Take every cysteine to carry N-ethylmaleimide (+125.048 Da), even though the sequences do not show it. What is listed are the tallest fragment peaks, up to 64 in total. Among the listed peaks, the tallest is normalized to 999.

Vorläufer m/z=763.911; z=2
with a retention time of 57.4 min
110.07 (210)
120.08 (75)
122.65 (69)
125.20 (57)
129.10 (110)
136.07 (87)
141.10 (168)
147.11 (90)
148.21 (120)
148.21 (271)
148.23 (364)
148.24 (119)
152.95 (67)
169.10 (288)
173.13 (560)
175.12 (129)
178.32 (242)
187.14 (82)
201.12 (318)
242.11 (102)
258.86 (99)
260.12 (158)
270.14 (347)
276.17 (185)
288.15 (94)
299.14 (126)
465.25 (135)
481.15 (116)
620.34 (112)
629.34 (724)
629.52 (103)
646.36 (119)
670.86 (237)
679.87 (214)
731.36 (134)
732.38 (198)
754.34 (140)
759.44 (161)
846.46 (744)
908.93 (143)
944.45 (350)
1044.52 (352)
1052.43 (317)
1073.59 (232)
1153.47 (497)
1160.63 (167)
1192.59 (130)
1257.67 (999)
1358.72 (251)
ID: APTPSNLSLQLETR (prob. 99%)
PTMs: none
Formula: C65H111N19O23
Theoretical neutral mass: 1525.8100 Da
Explained intensity: 55%
Cleavages seen: 9 of 13
Neutral mass: 1525.807 Da
Order not fixed by the main ion series: A1-P2, N6-L7, Q10-E12
Fragment matches: 175.12 [y1+], 276.17 [y2+], 646.36 [y5+], 759.44 [y6+], 846.46 [y7+], 1073.59 [y9+], 1160.63 [y10+], 1257.67 [y11+], 629.34 [y11++], 1358.72 [y12+], 679.87 [y12++], 169.10 [b2+], 270.14 [b3+], 620.34 [y11-H2O++], 670.86 [y12-H2O++], 141.10 [a2+], 173.13 [internal LS-CO], 201.12 [internal LS], 299.14 [internal PSN]

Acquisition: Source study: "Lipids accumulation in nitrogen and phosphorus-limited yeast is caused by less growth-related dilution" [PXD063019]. The study's record names Yarrowia lipolytica and Rhodotorula toruloides. Proteins were cut into peptides with trypsin. Note that fragmentation was by HCD.